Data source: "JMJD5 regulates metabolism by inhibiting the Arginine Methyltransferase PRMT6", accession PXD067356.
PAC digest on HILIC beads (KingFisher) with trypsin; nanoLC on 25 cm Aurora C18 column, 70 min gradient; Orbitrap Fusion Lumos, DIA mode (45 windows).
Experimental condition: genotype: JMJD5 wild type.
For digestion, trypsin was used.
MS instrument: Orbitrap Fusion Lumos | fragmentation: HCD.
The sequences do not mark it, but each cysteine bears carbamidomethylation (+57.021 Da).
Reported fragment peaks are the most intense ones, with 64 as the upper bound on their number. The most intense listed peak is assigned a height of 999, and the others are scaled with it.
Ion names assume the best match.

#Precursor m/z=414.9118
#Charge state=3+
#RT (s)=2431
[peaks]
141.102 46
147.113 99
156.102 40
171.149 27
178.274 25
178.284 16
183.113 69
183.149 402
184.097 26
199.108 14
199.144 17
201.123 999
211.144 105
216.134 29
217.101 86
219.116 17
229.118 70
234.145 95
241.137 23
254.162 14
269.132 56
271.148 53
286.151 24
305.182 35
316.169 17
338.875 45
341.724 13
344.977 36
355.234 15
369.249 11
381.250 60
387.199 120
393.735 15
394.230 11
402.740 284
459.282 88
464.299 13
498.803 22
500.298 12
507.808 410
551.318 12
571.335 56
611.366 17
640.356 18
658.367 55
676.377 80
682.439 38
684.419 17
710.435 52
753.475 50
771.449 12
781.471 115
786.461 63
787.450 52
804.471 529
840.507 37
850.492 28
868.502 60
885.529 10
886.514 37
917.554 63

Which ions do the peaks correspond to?
147.113 = y1 | 183.149 = int(LP-CO) | 201.123 = a2 | 211.144 = int(LP) | 216.134 = y2-H2O | 229.118 = b2 | 234.145 = y2 | 254.162 = int(PR) | 305.182 = y3 | 338.875 = y9+++ | 393.735 = y7-H2O++ | 394.230 = y7-NH3++ | 402.740 = y7++ | 459.282 = y8++ | 464.299 = int(PLPR) | 498.803 = y9-H2O++ | 500.298 = int(PRFV) | 507.808 = y9++ | 551.318 = y5 | 571.335 = int(PRFVA) | 611.366 = int(PLPRF) | 658.367 = int(PRFVAS) | 710.435 = int(PLPRFV) | 786.461 = y7-H2O | 787.450 = y7-NH3 | 804.471 = y7 | 917.554 = y8

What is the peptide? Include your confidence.
DLPLPRFVASK
Estimated probability: 99%
Alternatives: none